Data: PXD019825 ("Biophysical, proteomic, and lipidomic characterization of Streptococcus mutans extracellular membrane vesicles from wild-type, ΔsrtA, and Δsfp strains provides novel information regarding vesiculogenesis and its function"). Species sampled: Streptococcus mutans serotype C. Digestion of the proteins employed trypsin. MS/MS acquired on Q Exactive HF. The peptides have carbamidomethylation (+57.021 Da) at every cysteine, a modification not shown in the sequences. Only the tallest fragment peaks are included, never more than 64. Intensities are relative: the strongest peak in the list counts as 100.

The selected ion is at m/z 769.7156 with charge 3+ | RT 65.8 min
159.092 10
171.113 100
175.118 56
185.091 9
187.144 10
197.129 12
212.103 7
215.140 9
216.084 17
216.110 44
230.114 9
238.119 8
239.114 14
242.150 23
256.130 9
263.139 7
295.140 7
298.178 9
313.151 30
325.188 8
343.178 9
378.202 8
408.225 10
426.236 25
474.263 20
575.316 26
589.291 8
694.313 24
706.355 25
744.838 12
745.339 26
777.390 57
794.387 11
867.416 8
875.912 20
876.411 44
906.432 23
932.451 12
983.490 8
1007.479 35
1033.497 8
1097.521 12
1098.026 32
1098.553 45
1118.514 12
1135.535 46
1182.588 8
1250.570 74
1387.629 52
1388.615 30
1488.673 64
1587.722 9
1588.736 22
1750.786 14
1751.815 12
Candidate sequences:
1. IGATTIYVTHDQTEAMTLADR 0.99
Modified residues: none
Calculated monoisotopic mass: 2306.1213 Da
Precursor error: +1.6 ppm
Share of listed intensity explained: 71%
Backbone bonds with an ion: 17 of 20
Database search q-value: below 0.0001
Precursor neutral mass: 2306.125 Da
Labelled peaks:
159.092 10 none
171.113 100 b(2)
175.118 56 y(1)
185.091 9 none
187.144 10 internal-TI-CO
197.129 12 internal-TI-H2O
212.103 7 internal-QT-H2O
215.140 9 internal-TI
216.084 17 none
216.110 44 none
230.114 9 internal-QT
238.119 8 none
239.114 14 internal-TH
242.150 23 b(3)
256.130 9 none
263.139 7 internal-YV
295.140 7 none
298.178 9 none
313.151 30 none
325.188 8 b(4)-H2O
343.178 9 y(3)-H2O
378.202 8 internal-TIY
408.225 10 none
426.236 25 b(5)-H2O
474.263 20 y(4)
575.316 26 y(5)
589.291 8 none
694.313 24 y(12)^2+
706.355 25 y(6)
744.838 12 y(13)^2+
745.339 26 none
777.390 57 y(7)
794.387 11 y(14)^2+
867.416 8 none
875.912 20 y(15)^2+
876.411 44 none
906.432 23 y(8)
932.451 12 y(16)^2+
983.490 8 none
1007.479 35 y(9)
1033.497 8 y(18)^2+
1097.521 12 y(20)^2+
1098.026 32 y(20)^2+ isotope
1098.553 45 none
1118.514 12 y(10)-NH3
1135.535 46 y(10)
1182.588 8 none
1250.570 74 y(11)
1387.629 52 y(12)
1388.615 30 none
1488.673 64 y(13)
1587.722 9 y(14)
1588.736 22 none
1750.786 14 y(15)
1751.815 12 none